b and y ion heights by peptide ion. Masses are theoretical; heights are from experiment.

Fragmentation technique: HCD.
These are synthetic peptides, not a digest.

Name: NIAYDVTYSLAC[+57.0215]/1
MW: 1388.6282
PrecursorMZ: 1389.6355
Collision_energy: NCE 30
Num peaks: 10
179.048 19 y1
228.134 90 b2
250.086 19 y2
299.171 100 b3
363.170 13 y3
462.235 33 b4
577.262 49 b5
676.330 46 b6
777.378 18 b7
1027.473 16 b9

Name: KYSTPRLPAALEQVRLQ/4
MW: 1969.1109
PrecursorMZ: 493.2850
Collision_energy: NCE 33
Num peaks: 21
147.076 19 y1
260.160 6 y2
292.166 5 b2
322.198 2 y5++
367.203 2 b6++
379.198 1 b3
416.262 25 y3
423.745 5 b7++
472.272 3 b8++
507.790 25 b9++
515.330 39 y4
543.309 100 b10++
570.993 5 b15+++
599.851 31 b11++
643.389 40 y5
664.372 10 b12++
728.401 3 b13++
772.431 20 y6
846.483 1 b7
885.515 2 y7
1085.610 6 b10

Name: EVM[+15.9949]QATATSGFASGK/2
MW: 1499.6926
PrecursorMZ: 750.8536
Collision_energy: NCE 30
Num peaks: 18
147.113 13 y1
204.134 14 y2
229.118 7 b2
291.166 22 y3
362.203 22 y4
376.154 13 b3
504.212 6 b4
509.272 6 y5
566.293 18 y6
575.249 13 b5
636.798 15 y13++
653.325 23 y7
754.373 46 y8
825.410 49 y9
926.458 100 y10
997.495 53 y11
1125.553 32 y12
1272.589 3 y13

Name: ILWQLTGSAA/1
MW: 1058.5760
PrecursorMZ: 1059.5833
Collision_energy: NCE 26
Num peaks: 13
227.175 10 b2
305.146 3 y4
406.193 12 y5
413.255 23 b3
519.277 25 y6
541.313 100 b4
647.336 17 y7
654.397 70 b5
755.445 30 b6
812.466 19 b7
833.415 22 y8
899.499 24 b8
970.536 20 b9

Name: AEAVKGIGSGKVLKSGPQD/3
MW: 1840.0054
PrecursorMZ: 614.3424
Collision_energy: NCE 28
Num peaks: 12
201.087 100 b2
272.124 80 b3
371.193 20 b4
549.319 60 b12++
605.861 20 b13++
631.305 40 y6
671.870 80 y14++
735.917 100 y15++
744.389 100 y7
785.452 40 y16++
820.970 100 y17++
843.457 80 y8

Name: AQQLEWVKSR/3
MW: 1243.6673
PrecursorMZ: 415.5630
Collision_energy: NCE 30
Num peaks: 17
175.119 29 y1
195.627 3 y3++
200.103 49 b2
245.161 6 y4++
262.151 39 y2
328.162 7 b3
338.200 48 y5++
390.246 100 y3
402.722 28 y6++
441.246 4 b4
459.264 42 y7++
489.314 85 y4
523.293 20 y8++
570.288 17 b5
675.394 90 y5
804.436 75 y6
917.520 16 y7

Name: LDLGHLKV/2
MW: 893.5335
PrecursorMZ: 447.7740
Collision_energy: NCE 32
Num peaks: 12
118.086 23 y1
229.118 62 b2
246.181 21 y2
248.666 6 y4++
333.719 24 y6++
359.265 19 y3
391.232 12 y7++
496.324 15 y4
536.283 60 b5
553.346 52 y5
666.430 70 y6
781.457 100 y7

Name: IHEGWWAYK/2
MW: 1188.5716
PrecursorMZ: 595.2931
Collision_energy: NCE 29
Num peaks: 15
147.113 16 y1
251.150 53 b2
310.176 25 y2
380.193 18 b3
381.213 12 y3
538.751 100 y8++
567.293 10 y4
623.294 5 b5
753.372 2 y5
809.373 6 b6
810.393 26 y6
880.410 14 b7
939.436 61 y7
1043.473 5 b8
1076.495 4 y8

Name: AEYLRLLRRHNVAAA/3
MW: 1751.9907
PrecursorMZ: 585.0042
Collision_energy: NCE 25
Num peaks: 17
161.092 100 y2
201.087 100 b2
232.129 25 y3
331.198 8 y4
364.150 17 b3
504.297 17 y9++
508.306 92 b8++
560.839 33 y10++
582.299 33 y6
586.357 67 b9++
633.336 8 b5
638.889 8 y11++
654.886 17 b10++
695.431 8 y12++
776.963 25 y13++
796.960 17 b13++
841.484 17 y14++

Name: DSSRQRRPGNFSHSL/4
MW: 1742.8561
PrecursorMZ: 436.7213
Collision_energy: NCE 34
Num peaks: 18
110.071 100 immonium H
132.102 26 y1
203.066 2 b2
219.134 35 y2
296.158 1 b7+++
356.193 2 y3
385.531 5 b10+++
434.553 6 b11+++
443.225 5 y4
443.734 2 b7++
446.199 1 b4
463.564 59 b12+++
509.250 32 b13+++
538.261 17 b14+++
577.792 2 b10++
585.810 2 y10++
651.327 5 b11++
694.843 10 b12++

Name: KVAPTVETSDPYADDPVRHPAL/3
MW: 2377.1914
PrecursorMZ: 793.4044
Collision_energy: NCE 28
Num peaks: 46
132.102 2 y1
203.139 5 y2
228.171 12 b2
299.208 45 b3
300.192 77 y3
363.213 1 b7++
395.240 43 y7++
396.261 2 b4
413.737 2 b8++
437.251 8 y4
452.754 18 y8++
497.308 3 b5
510.267 7 y9++
514.767 7 b10++
545.786 8 y10++
563.293 14 b11++
593.352 12 y5
596.377 12 b6
627.317 2 y11++
644.825 3 b12++
675.844 82 y12++
680.343 4 b13++
692.420 3 y6
725.419 11 b7
733.357 4 y13++
776.873 5 y14++
789.473 68 y7
826.467 3 b8
827.397 11 y15++
891.918 18 y16++
904.500 18 y8
913.499 3 b9
941.453 9 y17++
971.481 11 b18++
991.976 11 y18++
1019.527 23 y9
1028.526 54 b10
1040.011 53 b19++
1040.503 100 y19++
1076.021 28 y20++
1090.564 17 y10
1125.579 9 b11
1253.627 5 y11
1288.642 3 b12
1350.680 14 y12
1589.733 1 b15

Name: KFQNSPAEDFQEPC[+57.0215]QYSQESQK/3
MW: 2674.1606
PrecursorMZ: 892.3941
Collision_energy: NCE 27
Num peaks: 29
147.113 6 y1
275.171 4 y2
276.171 2 b2
362.203 11 y3
404.229 4 b3
491.246 10 y4
499.233 1 y8++
509.235 8 b9++
518.272 1 b4
579.248 5 y9++
582.770 4 b10++
605.304 14 b5
627.775 99 y10++
646.799 5 b11++
692.296 4 y11++
706.337 27 y6
711.320 16 b12++
773.394 8 b7
869.400 21 y7
902.437 14 b8
997.458 14 y8
1017.464 37 b9
1157.489 10 y9
1164.532 20 b10
1254.542 100 y10
1292.591 11 b11
1383.584 13 y11
1421.633 35 b12
1511.643 2 y12

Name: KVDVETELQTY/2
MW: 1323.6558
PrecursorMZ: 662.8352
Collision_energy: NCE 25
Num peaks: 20
182.081 45 y1
228.171 3 b2
283.129 100 y2
343.198 7 b3
401.203 5 b7++
411.187 13 y3
442.266 11 b4
457.745 14 b8++
521.774 13 b9++
524.271 4 y4
571.309 14 b5
572.298 49 b10++
653.314 2 y5
672.356 7 b6
754.362 3 y6
801.399 42 b7
883.404 2 y7
914.483 46 b8
1042.542 81 b9
1143.589 17 b10